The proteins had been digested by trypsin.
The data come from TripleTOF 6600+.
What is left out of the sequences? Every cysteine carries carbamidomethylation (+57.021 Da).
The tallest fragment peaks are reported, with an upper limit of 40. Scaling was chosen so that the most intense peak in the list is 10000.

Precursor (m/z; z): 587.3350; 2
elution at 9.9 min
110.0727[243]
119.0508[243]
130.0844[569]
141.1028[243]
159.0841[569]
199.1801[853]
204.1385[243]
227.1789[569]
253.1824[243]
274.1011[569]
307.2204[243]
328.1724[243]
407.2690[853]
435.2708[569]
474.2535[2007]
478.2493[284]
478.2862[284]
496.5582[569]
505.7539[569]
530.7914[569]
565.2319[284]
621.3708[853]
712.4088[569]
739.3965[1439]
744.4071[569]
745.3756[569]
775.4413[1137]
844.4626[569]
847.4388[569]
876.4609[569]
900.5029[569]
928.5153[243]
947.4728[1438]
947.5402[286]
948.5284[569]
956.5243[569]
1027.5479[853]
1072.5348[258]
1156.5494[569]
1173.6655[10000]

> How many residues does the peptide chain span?
Residue count: 11.

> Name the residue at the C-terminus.
Lysine, K.

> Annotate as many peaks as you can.
y7+ 739.3965, y8+ 876.4609, y9++ 474.2535, y10++ 530.7914, b2+ 227.1789, b4+ 435.2708, b6+ 621.3708, b9+ 956.5243, b10+ 1027.5479, y1-NH3+ 130.0844, b8-H2O+ 775.4413, a2+ 199.1801, precursor+ 1173.6655, H immonium 110.0727

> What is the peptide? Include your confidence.
1) LIAHSVATYAK	near certain